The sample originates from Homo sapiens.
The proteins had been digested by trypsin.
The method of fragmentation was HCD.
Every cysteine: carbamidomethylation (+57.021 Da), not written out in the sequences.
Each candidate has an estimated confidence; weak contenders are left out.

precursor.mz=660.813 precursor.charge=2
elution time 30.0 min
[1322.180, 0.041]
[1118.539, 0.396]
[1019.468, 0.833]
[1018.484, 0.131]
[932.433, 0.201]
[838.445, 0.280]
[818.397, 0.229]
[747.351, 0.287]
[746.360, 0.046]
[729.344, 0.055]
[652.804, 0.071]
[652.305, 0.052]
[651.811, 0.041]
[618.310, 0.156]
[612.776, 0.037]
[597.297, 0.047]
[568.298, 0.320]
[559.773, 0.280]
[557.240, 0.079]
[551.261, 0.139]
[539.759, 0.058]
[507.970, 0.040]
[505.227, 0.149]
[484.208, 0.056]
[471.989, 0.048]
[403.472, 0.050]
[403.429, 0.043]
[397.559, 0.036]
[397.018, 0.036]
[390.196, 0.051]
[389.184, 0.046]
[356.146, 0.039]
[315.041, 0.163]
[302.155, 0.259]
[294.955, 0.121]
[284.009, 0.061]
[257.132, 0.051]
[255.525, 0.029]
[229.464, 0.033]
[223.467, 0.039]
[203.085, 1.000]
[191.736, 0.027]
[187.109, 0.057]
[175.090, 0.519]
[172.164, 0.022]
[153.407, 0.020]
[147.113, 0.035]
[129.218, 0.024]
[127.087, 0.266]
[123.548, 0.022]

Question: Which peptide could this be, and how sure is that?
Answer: AMVSNAQ(+0.98)LDNEK [confident, 98%]

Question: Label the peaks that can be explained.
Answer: 147.113 (y1), 390.196 (y3), 505.227 (y4), 618.310 (y5), 747.351 (y6), 818.397 (y7), 932.433 (y8), 1019.468 (y9), 1118.539 (y10), 559.773 (y10^2), 203.085 (b2), 302.155 (b3), 389.184 (b4), 729.344 (y6-18), 551.261 (y10-17^2), 557.240 (b6-17), 175.090 (a2), 651.811 (prec-18^2), 652.305 (prec-17^2), 187.109 (int(VS)), 652.804 (prec-17^2 isotope)

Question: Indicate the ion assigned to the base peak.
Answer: m/z 203.085: b2, the first 2 residues (AM), charge 1+.

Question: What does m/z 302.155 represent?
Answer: What appears at m/z 302.155 is b3, namely the first 3 residues (AMV), charge 1+.

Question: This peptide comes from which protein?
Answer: Leucine-rich repeat flightless-interacting protein 1 (LRRFIP1, Q32MZ4), residues 174 to 185 (shared; other genes: 1).